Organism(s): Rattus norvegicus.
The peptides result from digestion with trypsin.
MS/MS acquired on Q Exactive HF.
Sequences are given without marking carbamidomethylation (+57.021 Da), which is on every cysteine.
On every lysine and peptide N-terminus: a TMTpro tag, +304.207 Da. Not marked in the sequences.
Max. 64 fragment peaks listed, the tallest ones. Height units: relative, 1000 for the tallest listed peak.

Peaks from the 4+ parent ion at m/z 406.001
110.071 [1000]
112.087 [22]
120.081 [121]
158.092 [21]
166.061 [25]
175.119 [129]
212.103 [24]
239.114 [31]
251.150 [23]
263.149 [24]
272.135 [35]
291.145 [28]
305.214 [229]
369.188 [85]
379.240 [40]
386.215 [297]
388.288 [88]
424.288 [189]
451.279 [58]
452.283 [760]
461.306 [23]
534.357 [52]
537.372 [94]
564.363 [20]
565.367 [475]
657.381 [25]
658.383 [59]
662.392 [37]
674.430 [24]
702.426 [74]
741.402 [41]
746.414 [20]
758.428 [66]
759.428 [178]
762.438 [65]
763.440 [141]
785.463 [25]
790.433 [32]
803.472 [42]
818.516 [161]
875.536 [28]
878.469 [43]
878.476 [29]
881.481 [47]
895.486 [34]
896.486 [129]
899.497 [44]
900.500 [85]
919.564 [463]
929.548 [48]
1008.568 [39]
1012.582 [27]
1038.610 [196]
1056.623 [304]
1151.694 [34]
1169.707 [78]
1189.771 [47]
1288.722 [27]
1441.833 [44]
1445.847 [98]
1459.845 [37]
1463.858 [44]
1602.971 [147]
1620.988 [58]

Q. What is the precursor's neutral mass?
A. Evaluating 4 × (m/z − 1.00728) gives 1619.975 Da.

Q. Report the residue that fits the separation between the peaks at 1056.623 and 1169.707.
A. The spacing of 113.084 matches leucine or isoleucine (L/I), whose residue mass is 113.084.

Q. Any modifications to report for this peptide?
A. None.

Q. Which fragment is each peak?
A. {"175.12": "y1 +R", "386.22": "y3 +PN", "818.52": "y4 +K", "919.56": "y5 +T", "1056.62": "y6 +H", "1169.71": "y7 +I", "452.28": "b1 +F", "565.37": "b2 +I", "702.43": "b3 +H", "803.47": "b4 +T", "158.09": "y1-NH3", "272.14": "y2-NH3", "369.19": "y3-NH3", "451.28": "y5-H2O^2+", "1038.61": "y6-H2O", "1151.69": "y7-H2O", "785.46": "b4-H2O", "424.29": "a1", "537.37": "a2", "674.43": "a3", "1620.99": "p", "212.10": "PN internal", "239.11": "HT internal", "251.15": "IH internal", "534.36": "TK internal", "110.07": "immonium H", "112.09": "immonium R-NH3", "120.08": "immonium F", "305.21": "cleaved tag"}

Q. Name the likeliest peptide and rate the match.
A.
1. FIHTKPNR (confidence 99%)

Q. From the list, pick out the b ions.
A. b1, b2, b3 and b4.

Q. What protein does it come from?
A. Neuroligin-1 (Nlgn1, Q62765), residues 582 to 589 (other genes whose proteins hold it: 1).

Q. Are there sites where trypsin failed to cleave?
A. The peptide contains none.

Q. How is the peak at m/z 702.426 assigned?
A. mz=702.426; ion=b3; description=the first 3 residues (FIH), charge 1+